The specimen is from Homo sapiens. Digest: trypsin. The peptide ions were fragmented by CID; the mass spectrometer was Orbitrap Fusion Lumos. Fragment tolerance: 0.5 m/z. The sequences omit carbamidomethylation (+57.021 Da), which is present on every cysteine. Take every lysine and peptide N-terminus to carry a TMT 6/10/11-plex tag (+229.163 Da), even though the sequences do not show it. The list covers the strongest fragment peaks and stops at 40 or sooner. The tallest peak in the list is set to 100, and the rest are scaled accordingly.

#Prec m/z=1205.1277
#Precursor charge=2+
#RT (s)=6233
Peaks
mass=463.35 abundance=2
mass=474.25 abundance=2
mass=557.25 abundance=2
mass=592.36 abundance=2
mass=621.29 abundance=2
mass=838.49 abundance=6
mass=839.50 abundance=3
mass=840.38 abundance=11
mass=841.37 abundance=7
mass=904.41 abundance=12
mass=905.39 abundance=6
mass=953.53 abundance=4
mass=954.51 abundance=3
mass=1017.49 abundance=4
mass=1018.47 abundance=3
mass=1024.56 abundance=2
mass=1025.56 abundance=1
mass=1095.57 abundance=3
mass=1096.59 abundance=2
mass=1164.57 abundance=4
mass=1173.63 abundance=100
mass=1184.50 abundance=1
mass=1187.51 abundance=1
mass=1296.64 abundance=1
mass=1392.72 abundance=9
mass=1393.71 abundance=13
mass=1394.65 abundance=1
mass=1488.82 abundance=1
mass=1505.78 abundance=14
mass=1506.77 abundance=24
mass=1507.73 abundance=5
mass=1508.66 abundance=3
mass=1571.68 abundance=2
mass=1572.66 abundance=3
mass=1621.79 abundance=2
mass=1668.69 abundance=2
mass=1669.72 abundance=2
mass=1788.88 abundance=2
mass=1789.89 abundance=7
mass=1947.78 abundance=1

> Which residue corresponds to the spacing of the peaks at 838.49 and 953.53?
With a residue mass of 115.03, aspartate (D) matches the gap of 115.04.

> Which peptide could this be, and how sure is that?
#1 DEM(ox)PADLPSLAADFVESK - almost certain

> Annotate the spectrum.
1173.63 (a9), 1505.78 (y12), 904.41 (b6), 1392.72 (y11), 1789.89 (a15), 905.39 (b6 iso1), 838.49 (y5), 953.53 (y6), 1017.49 (b7), 1018.47 (b7 iso1), 839.50 (y5 iso1), 1095.57 (y8), 954.51 (y6 iso1), 474.25 (b2), 1788.88 (y15), 1571.68 (b13), 1024.56 (y7), 463.35 (y2), 621.29 (b3), 592.36 (y3), 1025.56 (y7 iso1), 1296.64 (b10-H2O), 1488.82 (y12-NH3)

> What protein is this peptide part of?
Albumin (ALB, P02768), residues 320 to 337.

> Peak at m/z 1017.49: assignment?
At m/z 1017.49: b7, corresponding to the first 7 residues (DEMPADL), charge 1+.